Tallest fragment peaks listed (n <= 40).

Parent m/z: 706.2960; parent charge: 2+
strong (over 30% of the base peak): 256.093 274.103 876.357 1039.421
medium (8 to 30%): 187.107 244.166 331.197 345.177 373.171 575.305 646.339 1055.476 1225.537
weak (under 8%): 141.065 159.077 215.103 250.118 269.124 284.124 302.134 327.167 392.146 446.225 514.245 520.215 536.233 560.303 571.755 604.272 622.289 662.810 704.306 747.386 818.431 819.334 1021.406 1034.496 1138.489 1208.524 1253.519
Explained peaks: y2+ at 244.166, y3+ at 331.197, y4+ at 446.225, y6+ at 704.306, y7+ at 819.334, y8+ at 876.357, y9+ at 1039.421, y9++ at 520.215, y10+ at 1138.489, y11+ at 1253.519, b2+ at 159.077, b3+ at 274.103, b4+ at 373.171, b5+ at 536.233, y9-H2O+ at 1021.406, b2-H2O+ at 141.065, b3-H2O+ at 256.093, a4+ at 345.177, internal DV-CO at 187.107, internal DV at 215.103, internal SDV-H2O at 284.124, internal SDV at 302.134
Putative peptide: ASDVYGDEEDSPK, very high
Formula: C58H86N14O27; Mass error: -0.9 ppm; Cleavages seen: 9 of 12; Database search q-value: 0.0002; Protein's organism: Caenorhabditis elegans; Order not fixed by the main ion series: A1-S2, P12-K13

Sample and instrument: This one is from Caenorhabditis elegans. The sample: material: whole worm lysate, RNA bait pulldown; time: gravid adult; medium: NGM plates with E. coli HB101. Proteins were proteolysed with trypsin. Mass spectrometer used: Q Exactive. Fragment peaks have been charge-reduced to 1+ wherever their charge could be determined.